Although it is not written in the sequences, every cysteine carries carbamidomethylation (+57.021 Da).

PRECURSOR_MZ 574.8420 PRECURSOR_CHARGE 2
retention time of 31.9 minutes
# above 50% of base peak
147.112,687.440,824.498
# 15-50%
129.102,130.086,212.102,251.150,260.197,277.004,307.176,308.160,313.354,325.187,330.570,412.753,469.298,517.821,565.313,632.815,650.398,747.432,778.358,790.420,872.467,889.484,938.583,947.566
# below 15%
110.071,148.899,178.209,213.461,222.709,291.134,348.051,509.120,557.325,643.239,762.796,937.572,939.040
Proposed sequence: NPLHLTNVLK (confident, 99%)
PTMs: none
Formula: C52H89N15O14
Precursor error: -1.6 ppm
Matched intensity: 63%
Bonds covered: 7 of 9
Source protein: DUF983 domain-containing protein (Fjoh_1859, A5FIT4)
Precursor neutral mass: 1147.669 Da
Order not shown by the fragments: L5-N7
Matched peaks: 110.07: imm. H | 129.10: y1-H2O | 130.09: y1-NH3 | 147.11: y1 | 212.10: b2 | 251.15: int. LH | 260.20: y2 | 307.18: b3-H2O | 308.16: b3-NH3 | 325.19: b3 | 412.75: y7++ | 469.30: y8++ | 517.82: y9++ | 687.44: y6 | 790.42: b7 | 824.50: y7 | 872.47: b8-NH3 | 889.48: b8

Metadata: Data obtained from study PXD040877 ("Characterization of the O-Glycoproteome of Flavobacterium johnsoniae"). Sample: Flavobacterium johnsoniae UW101. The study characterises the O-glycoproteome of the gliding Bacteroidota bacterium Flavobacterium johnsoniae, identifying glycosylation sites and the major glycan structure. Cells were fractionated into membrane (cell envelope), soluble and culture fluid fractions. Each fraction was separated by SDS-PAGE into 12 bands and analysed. Recorded for this sample: strain: UW101; extract: SDS-PAGE gel bands, trypsin digest. The digestion used trypsin. The instrument in this experiment was Orbitrap Fusion Lumos.